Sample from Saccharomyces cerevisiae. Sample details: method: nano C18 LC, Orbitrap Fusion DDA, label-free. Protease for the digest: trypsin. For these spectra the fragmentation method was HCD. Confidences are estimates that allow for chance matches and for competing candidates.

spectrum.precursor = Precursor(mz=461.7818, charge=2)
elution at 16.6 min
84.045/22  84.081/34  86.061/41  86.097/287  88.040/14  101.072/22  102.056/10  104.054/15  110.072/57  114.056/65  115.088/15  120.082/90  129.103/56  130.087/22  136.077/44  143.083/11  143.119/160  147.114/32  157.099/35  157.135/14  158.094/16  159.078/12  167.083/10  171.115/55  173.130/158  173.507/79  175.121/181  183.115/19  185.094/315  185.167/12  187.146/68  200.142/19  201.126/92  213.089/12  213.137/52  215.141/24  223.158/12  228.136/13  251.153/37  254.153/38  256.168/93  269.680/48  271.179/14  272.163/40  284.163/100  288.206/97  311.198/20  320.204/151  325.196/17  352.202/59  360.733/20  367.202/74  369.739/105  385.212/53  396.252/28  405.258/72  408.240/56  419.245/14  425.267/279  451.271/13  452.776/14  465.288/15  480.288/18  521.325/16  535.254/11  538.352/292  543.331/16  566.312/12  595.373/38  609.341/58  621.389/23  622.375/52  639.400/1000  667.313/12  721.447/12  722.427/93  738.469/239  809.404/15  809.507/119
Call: (ac)-AAVTLHLR (prob. 99%)
Chemical formula: C41H71N13O11; Precursor error: +10.2 ppm; Explained intensity: 84%; Cleavages seen: 7 of 7; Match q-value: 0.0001; Taxon: Saccharomyces cerevisiae; Neutral mass: 921.549 Da; Order taken from the database: none
Fragment annotation:
86.061,a1
86.097,L/I immonium
110.072,H immonium
114.056,b1
143.119,int(AV-CO)
157.099,a2
158.094,y1-NH3
167.083,b2-H2O
171.115,int(AV)
173.130,int(VT-CO)
175.121,y1
183.115,int(VT-H2O)
185.094,b2
187.146,int(TL-CO)
201.126,int(VT)
215.141,int(TL)
223.158,int(LH-CO)
251.153,int(LH)
254.153,int(AVT-H2O)
256.168,a3
269.680,y4++
271.179,y2-NH3
272.163,int(AVT)
284.163,b3
288.206,y2
311.198,y5-H2O++
320.204,y5++
352.202,int(TLH)
360.733,y6-H2O++
367.202,b4-H2O
369.739,y6++
385.212,b4
396.252,y7-H2O++
405.258,y7++
408.240,y3-NH3
425.267,y3
451.271,int(VTLH)
452.776,precursor-H2O++
465.288,int(TLHL)
480.288,b5-H2O
521.325,y4-NH3
538.352,y4
621.389,y5-H2O
622.375,y5-NH3
639.400,y5
721.447,y6-NH3
738.469,y6
809.507,y7